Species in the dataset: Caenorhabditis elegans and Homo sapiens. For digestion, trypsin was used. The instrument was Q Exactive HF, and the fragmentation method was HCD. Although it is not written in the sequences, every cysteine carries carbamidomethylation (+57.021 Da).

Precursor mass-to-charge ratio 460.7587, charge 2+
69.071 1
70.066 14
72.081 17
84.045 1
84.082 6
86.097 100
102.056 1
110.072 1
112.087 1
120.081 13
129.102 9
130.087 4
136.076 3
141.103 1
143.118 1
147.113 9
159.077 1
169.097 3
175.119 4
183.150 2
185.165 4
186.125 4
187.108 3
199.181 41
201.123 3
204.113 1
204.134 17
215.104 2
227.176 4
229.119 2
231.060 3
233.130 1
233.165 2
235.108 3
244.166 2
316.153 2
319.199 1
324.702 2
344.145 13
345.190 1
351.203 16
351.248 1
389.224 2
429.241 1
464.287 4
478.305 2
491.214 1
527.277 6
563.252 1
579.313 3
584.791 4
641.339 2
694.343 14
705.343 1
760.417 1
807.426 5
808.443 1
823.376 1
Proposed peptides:
  LIDDLFGK	99%
Chemical formula: C43H69N9O13; Error: +1.5 ppm; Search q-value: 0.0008; Protein's organism: Caenorhabditis elegans
Peak annotations: 86.097 (L/I immonium) | 199.181 (a2) | 204.134 (y2) | 351.203 (y3) | 694.343 (y6) | 120.081 (F immonium) | 344.145 (internal IDD) | 129.102 (y1-H2O) | 147.113 (y1) | 84.082 (K-NH3 immonium) | 807.426 (y7) | 130.087 (y1-NH3) | 464.287 (y4) | 227.176 (b2) | 186.125 (y2-H2O) | 201.123 (internal ID-CO) | 579.313 (y5) | 187.108 (y2-NH3) | 231.060 (internal DD) | 229.119 (internal ID) | 491.214 (internal DDLF)